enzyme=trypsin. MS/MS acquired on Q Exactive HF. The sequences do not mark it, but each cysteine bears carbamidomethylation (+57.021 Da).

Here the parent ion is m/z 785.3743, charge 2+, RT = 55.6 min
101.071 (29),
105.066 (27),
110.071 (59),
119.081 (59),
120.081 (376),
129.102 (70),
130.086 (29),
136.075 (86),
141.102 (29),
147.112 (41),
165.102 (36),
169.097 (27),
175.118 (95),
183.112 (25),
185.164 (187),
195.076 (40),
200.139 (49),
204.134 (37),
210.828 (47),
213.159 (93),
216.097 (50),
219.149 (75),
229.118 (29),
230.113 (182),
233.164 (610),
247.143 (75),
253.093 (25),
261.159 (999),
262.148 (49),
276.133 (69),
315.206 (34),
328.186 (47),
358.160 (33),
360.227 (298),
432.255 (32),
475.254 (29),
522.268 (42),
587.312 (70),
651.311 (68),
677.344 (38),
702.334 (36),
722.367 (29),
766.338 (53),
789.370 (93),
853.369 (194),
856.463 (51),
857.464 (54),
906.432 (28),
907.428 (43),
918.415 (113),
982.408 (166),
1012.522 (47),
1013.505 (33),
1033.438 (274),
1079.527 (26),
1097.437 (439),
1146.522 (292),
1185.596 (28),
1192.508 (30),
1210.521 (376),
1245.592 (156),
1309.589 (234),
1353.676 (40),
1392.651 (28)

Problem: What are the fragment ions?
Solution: 120.081 [Imm-F]; 175.118 [y1]; 185.164 [int VL-CO]; 213.159 [int VL]; 219.149 [int FV-CO]; 229.118 [int LD]; 233.164 [a2]; 247.143 [int FV]; 261.159 [b2]; 262.148 [y2]; 328.186 [int VLD]; 358.160 [int LDE]; 360.227 [b3]; 475.254 [int FVLD]; 522.268 [y4]; 587.312 [y5-CH4SO]; 651.311 [y5]; 702.334 [y6-CH4SO]; 766.338 [y6]; 789.370 [y7-CH4SO]; 853.369 [y7]; 918.415 [y8-CH4SO]; 982.408 [y8]; 1033.438 [y9-CH4SO]; 1097.437 [y9]; 1146.522 [y10-CH4SO]; 1192.508 [y10-H2O]; 1210.521 [y10]; 1245.592 [y11-CH4SO]; 1309.589 [y11]; 1392.651 [y12-CH4SO]

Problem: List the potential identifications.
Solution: IFVLDESDEM[+15.9949]LSR
Match probability: 99%

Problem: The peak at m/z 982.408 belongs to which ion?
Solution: You are looking at y8 at m/z 982.408, which corresponds to the last 8 residues (ESDEMLSR), charge 1+.